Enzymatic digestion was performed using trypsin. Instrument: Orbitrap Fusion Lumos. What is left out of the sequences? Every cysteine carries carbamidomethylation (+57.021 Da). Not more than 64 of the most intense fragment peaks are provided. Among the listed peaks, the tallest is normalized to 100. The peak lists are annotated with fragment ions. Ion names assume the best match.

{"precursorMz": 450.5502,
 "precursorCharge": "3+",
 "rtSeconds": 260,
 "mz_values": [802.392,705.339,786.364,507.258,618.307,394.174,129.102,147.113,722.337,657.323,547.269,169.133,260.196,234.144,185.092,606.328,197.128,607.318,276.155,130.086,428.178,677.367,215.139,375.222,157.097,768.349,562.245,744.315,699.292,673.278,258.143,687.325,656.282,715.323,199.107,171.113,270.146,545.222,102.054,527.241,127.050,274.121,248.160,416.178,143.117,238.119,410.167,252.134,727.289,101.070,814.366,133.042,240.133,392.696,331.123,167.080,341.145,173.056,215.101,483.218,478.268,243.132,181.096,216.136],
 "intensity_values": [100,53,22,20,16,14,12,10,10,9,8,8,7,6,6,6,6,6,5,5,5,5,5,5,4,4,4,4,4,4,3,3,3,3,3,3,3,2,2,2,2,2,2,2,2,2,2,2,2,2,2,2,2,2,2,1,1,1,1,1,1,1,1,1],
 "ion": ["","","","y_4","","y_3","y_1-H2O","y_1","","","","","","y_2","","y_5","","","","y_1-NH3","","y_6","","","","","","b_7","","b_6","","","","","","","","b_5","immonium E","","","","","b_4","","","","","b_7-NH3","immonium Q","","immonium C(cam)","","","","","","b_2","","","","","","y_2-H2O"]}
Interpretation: GDKDEQAVLCSK - 0.99
PTMs: only the fixed ones; Explained intensity: 23%; Bond coverage: 9 of 11; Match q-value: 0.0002; Observed mass: 1348.629 Da